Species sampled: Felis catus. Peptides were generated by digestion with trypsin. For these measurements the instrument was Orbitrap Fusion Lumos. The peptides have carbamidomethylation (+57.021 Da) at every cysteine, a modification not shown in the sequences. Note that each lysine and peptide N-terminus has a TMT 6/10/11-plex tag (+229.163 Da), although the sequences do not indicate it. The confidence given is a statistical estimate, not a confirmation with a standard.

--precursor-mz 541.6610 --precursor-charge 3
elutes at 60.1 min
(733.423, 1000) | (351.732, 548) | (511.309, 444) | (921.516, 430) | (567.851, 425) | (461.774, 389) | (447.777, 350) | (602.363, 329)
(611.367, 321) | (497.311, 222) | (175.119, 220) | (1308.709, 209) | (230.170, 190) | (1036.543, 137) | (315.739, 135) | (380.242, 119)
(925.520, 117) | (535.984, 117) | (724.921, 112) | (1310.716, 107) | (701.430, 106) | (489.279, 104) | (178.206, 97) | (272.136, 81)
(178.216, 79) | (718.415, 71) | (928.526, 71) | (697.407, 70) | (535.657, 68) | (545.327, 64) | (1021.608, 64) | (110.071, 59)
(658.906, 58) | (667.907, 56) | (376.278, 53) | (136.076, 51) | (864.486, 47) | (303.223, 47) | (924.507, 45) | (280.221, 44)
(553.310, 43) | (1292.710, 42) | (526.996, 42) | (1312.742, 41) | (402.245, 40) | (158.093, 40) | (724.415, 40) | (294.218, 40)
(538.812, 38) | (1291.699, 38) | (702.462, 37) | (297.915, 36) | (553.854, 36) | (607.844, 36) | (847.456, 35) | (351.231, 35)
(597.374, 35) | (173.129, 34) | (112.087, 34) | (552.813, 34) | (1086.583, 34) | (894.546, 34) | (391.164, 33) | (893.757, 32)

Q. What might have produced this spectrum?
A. KDGYVLSLNR
Estimated probability: 99%

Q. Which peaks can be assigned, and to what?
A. y1 = 175.119; y3 = 402.245; y4 = 489.279; y5 = 602.363; y6 = 701.430; y8 = 921.516; y9 = 1036.543; b1++ = 294.218; b2 = 702.462; b2++ = 351.732; b3++ = 380.242; b4++ = 461.774; b5 = 1021.608; b5++ = 511.309; b6++ = 567.851; b7++ = 611.367; b8++ = 667.907; y1-NH3 = 158.093; y2-NH3 = 272.136; b8-H2O++ = 658.906; parent-H2O+++ = 535.657; parent-NH3+++ = 535.984; imm. R-NH3 = 112.087; imm. Y = 136.076; whole tag = 230.170

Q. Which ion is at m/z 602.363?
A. m/z 602.363 is labelled y5, which refers to the last 5 residues (LSLNR), charge 1+.

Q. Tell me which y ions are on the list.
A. y1, y3, y4, y5, y6, y8 and y9.